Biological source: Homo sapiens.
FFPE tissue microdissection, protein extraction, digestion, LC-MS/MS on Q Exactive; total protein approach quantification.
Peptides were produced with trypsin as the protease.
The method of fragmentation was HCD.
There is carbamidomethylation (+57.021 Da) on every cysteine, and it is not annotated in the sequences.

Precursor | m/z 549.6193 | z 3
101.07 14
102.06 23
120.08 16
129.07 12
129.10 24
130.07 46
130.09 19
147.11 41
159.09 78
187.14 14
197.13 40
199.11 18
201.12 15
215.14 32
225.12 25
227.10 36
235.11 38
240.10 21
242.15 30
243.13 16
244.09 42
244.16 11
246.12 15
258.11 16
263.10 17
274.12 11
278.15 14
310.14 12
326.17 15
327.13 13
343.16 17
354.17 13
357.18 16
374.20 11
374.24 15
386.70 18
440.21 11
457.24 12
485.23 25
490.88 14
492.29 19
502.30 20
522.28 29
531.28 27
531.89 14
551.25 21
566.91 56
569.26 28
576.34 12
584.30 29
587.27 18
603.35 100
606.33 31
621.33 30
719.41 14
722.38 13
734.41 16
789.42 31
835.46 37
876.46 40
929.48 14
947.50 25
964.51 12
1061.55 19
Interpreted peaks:
603.35: y5
159.09: imm(W)
147.11: y1
876.46: y7
215.14: a2
789.42: y6
522.28: y9-NH3++
569.26: b5-H2O
947.50: y8
225.12: b2-H2O
129.10: y1-H2O
102.06: a1
502.30: y4
130.09: y1-NH3
587.27: b5
386.70: y6-NH3++
243.13: b2
374.24: y3
929.48: y8-H2O
101.07: imm(Q)
354.17: b3-H2O
457.24: int(TQNL)
Leading candidate: ELEQSLASWTQNLK
Assignment confidence: secure, 99%
Also possible: -
Mods: none | Elemental formula: C72H115N19O25 | Monoisotopic mass: 1645.8312 Da | Error: +3.0 ppm | Bonds covered: 9 of 13 | Source protein: Nesprin-2 (SYNE2, Q8WXH0) | Location: 5853-5866 | Neutral mass: 1645.836 Da | Order not shown by the fragments: E1-L2, E3-S5, N12-L13